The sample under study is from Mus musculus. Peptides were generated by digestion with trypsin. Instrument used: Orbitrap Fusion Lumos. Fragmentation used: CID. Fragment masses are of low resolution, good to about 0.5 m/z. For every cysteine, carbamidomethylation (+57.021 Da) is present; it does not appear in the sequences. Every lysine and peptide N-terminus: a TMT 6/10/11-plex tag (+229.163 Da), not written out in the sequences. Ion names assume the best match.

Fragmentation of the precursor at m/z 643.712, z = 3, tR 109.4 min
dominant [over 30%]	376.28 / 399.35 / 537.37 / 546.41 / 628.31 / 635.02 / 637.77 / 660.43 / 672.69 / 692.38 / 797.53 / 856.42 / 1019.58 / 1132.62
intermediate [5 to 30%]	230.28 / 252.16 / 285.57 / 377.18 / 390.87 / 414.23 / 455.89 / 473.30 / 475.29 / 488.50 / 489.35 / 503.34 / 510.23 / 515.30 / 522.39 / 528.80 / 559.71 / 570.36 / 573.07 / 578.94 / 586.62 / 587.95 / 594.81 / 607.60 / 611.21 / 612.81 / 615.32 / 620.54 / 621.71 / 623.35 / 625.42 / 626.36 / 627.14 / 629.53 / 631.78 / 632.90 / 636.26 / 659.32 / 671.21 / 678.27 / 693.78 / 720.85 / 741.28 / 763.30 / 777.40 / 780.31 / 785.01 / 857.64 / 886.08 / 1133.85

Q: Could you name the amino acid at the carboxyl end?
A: That is lysine (K).

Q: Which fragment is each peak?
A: 376.28 is y1, 377.18 is y1 iso1, 399.35 is y5(2+), 455.89 is y6(2+), 489.35 is y2, 510.23 is b7(2+), 515.30 is b3, 537.37 is y7(2+), 546.41 is y3, 594.81 is y8(2+), 628.31 is b4, 637.77 is precursor-H2O(3+), 660.43 is y4, 692.38 is b10(2+), 720.85 is b11(2+), 777.40 is b12(2+), 797.53 is y5, 856.42 is b6, 1019.58 is b7, 1132.62 is b8

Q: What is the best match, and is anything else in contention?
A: DVAILDYIHNGLK
Conf.: near certain, 99%

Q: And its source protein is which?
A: Ubiquitin carboxyl-terminal hydrolase 38 (Usp38, Q8BW70), residues 100 to 112.

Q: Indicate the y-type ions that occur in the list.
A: y1, y2, y3, y4, y5, y6, y7 and y8.